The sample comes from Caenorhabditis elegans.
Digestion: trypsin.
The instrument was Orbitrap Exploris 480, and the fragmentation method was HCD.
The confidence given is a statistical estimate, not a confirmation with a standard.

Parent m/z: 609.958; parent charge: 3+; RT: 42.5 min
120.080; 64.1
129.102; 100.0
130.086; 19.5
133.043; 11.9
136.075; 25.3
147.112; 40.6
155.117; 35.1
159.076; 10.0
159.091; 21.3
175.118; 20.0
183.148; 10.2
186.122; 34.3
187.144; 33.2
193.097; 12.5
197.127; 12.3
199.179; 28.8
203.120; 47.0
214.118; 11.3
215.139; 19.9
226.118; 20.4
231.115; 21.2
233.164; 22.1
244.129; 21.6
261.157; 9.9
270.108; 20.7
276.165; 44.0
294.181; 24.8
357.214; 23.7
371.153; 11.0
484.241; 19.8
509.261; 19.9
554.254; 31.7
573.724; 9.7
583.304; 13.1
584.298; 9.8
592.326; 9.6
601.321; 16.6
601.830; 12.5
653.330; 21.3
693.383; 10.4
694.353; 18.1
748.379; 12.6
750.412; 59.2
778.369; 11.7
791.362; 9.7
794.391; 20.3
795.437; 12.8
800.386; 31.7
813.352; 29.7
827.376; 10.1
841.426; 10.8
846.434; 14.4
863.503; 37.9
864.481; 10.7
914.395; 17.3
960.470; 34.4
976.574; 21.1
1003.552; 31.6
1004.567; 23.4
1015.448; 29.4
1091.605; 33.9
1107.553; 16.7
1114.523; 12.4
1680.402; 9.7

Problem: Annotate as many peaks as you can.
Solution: a(2) 203.120, y(2) 276.165, y(4) 554.254, y(6) 813.352, y(8) 1015.448, Imm-Y 136.075, b(2) 231.115, internal PGD 270.108, y(1) 175.118, internal PGDTL 484.241, y(7) 914.395, internal PGDTLV 583.304, y(9) 1114.523, Imm-C(cam) 133.043, internal PGDT 371.153

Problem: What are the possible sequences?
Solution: VMPGDTLVTTC(+57.02)VYDTR [firm]

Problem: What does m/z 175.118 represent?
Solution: The ion y(1) accounts for m/z 175.118: the last residue (R), charge 1+.

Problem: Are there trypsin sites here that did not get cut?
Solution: The peptide contains none.

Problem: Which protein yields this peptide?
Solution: Tyramine beta-hydroxylase (tbh-1, Q9XTQ6), residues 502 to 517.

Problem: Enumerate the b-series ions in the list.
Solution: b2.